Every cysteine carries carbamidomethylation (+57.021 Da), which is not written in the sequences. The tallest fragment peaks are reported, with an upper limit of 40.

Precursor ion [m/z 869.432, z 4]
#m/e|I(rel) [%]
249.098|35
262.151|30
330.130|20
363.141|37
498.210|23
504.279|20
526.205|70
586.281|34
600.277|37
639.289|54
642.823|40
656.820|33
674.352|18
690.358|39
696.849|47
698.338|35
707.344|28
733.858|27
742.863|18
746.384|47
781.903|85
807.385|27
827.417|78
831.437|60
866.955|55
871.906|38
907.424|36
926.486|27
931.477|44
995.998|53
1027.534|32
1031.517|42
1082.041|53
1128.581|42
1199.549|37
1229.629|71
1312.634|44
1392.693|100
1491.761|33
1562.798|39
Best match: (pyro)-QHNYLKDGPYITAEEAVAVYTTTVHWLESR - near certain, 99%
Mods: cyclisation to pyroglutamate on the N-terminus
Elemental formula: C158H232N40O49
Share of listed intensity explained: 95%
From protein: Pre-mRNA-processing-splicing factor 8 (PRPF8, Q6P2Q9)
Protein's organism: Homo sapiens
Neutral mass: 3473.699 Da
Residues the ladder does not order: Q1-H2, K6-Y10, L27-E28, S29-R30
Assigned peaks: b(2) 249.098 | y(2) 262.151 | internal AEE 330.130 | b(3) 363.141 | a(4) 498.210 | y(4) 504.279 | b(4) 526.205 | b(10)²⁺ 600.277 | b(5) 639.289 | b(11)²⁺ 656.820 | y(5) 690.358 | y(11)²⁺ 696.849 | b(12)-H2O²⁺ 698.338 | b(12)²⁺ 707.344 | b(13)-H2O²⁺ 733.858 | b(13)²⁺ 742.863 | y(12)²⁺ 746.384 | y(13)²⁺ 781.903 | b(14)²⁺ 807.385 | y(6) 827.417 | y(14)²⁺ 831.437 | y(15)²⁺ 866.955 | b(15)²⁺ 871.906 | b(16)²⁺ 907.424 | y(7) 926.486 | y(16)²⁺ 931.477 | y(17)²⁺ 995.998 | y(8) 1027.534 | y(18)²⁺ 1031.517 | y(19)²⁺ 1082.041 | y(9) 1128.581 | b(10) 1199.549 | y(10) 1229.629 | b(11) 1312.634 | y(11) 1392.693 | y(12) 1491.761 | y(13) 1562.798

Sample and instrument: Derived from Homo sapiens. The sample: strain: HEK293T; material: cells; treatment: MAGED2 wild type bait; genotype: MAGED2 wild type. Digestion protease: trypsin. Fragmented by HCD.